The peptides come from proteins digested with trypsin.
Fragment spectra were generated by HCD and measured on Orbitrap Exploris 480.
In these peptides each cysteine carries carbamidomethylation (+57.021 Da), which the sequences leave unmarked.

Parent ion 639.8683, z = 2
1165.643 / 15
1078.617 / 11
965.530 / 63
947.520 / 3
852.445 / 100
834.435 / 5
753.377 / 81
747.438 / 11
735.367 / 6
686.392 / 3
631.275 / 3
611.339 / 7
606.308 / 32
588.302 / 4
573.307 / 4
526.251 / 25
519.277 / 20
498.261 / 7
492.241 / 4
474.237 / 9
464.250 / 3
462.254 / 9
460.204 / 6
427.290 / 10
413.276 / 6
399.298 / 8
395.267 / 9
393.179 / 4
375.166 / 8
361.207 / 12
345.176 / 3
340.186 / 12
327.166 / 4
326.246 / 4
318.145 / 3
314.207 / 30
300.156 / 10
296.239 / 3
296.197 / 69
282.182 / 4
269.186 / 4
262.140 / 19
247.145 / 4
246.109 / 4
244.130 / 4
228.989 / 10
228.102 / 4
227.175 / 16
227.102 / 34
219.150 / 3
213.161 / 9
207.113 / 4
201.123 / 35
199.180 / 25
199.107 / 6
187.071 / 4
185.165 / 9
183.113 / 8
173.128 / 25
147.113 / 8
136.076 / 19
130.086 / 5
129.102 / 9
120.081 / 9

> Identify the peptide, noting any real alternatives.
* LSIIVFSGTVDK - almost certain, 99%

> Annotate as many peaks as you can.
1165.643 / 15 [y11]
1078.617 / 11 [y10]
965.530 / 63 [y9]
947.520 / 3 [y9-H2O]
852.445 / 100 [y8]
834.435 / 5 [y8-H2O]
753.377 / 81 [y7]
747.438 / 11 [?]
735.367 / 6 [y7-H2O]
686.392 / 3 [?]
631.275 / 3 [?]
611.339 / 7 [?]
606.308 / 32 [y6]
588.302 / 4 [y6-H2O]
573.307 / 4 [?]
526.251 / 25 [?]
519.277 / 20 [y5]
498.261 / 7 [?]
492.241 / 4 [?]
474.237 / 9 [?]
464.250 / 3 [?]
462.254 / 9 [y4]
460.204 / 6 [?]
427.290 / 10 [b4]
413.276 / 6 [int SIIV]
399.298 / 8 [a4]
395.267 / 9 [?]
393.179 / 4 [int FSGT]
375.166 / 8 [?]
361.207 / 12 [y3]
345.176 / 3 [int SGTV]
340.186 / 12 [?]
327.166 / 4 [?]
326.246 / 4 [int IIV]
318.145 / 3 [?]
314.207 / 30 [b3]
300.156 / 10 [?]
296.239 / 3 [?]
296.197 / 69 [b3-H2O]
282.182 / 4 [?]
269.186 / 4 [?]
262.140 / 19 [y2]
247.145 / 4 [int VF]
246.109 / 4 [int SGT]
244.130 / 4 [y2-H2O]
228.989 / 10 [?]
228.102 / 4 [?]
227.175 / 16 [int II]
227.102 / 34 [?]
219.150 / 3 [int VF-CO]
213.161 / 9 [int IV]
207.113 / 4 [?]
201.123 / 35 [b2]
199.180 / 25 [int II-CO]
199.107 / 6 [?]
187.071 / 4 [?]
185.165 / 9 [int IV-CO]
183.113 / 8 [b2-H2O]
173.128 / 25 [a2]
147.113 / 8 [y1]
136.076 / 19 [?]
130.086 / 5 [y1-NH3]
129.102 / 9 [y1-H2O]
120.081 / 9 [imm F]

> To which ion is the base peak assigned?
That peak, m/z 852.445, is y8: the last 8 residues (VFSGTVDK), charge 1+.

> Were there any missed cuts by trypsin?
Missed cleavages: none.

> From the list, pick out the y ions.
y1, y2, y3, y4, y5, y6, y7, y8, y9, y10 and y11.